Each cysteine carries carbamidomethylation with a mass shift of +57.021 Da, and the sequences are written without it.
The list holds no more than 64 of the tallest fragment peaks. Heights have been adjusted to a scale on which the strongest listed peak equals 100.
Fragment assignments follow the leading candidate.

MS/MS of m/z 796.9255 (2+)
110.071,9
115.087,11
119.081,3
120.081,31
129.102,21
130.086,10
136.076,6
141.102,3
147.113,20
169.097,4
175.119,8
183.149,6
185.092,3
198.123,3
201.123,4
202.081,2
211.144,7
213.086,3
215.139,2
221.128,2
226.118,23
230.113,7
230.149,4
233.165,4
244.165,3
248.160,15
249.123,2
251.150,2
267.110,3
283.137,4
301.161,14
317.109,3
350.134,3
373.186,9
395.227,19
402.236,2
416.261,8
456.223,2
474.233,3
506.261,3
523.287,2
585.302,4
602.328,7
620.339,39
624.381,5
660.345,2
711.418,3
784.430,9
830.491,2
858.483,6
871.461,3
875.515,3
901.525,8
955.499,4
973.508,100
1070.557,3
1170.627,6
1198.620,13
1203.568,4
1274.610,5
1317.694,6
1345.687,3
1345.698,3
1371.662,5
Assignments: y1 +K 147.11 | y2 +T 248.16 | y3 +F 395.23 | y4 +Q 523.29 | y5 +P 620.34 | b3 +GSR 301.16 | b6 +PLL 624.38 | b7 +S 711.42 | b8 +F 858.48 | b9 +D 973.51 | b10 +P 1070.56 | b11 +Q 1198.62 | b12 +F 1345.69 | y1-H2O 129.10 | y1-NH3 130.09 | y2-H2O 230.15 | y4-NH3 506.26 | y5-H2O 602.33 | b9-H2O 955.50 | a8 830.49 | a11 1170.63 | a12 1317.69 | int PL-CO 183.15 | int DP-CO 185.09 | int PQ-CO 198.12 | int LS 201.12 | int PL 211.14 | int DP 213.09 | int FT-CO 221.13 | int PQ 226.12 | int FT 249.12 | int SFD 350.13 | int PQF 373.19 | int PQFT 474.23 | Imm-F 120.08
Sequence: GSRPLLSFDPQFTK
ID confidence: 99%
Could also be: none found
Monoisotopic mass: 1591.8358 Da; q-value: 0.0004; Neutral mass: 1591.836 Da; Residues the ladder does not order: G1-R3, P4-L6

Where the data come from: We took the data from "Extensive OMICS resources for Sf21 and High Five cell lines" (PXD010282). The study covers Spodoptera frugiperda and Trichoplusia ni. Conditions of this sample: strain: Sf21; material: cells; extract: tryptic peptides, high pH reversed-phase prefractionated; method: MaxQuant Andromeda peak list, HCD FTMS. The protein sample was treated with trypsin for digestion. Fragments with a clear isotope pattern were recalculated as singly charged ions.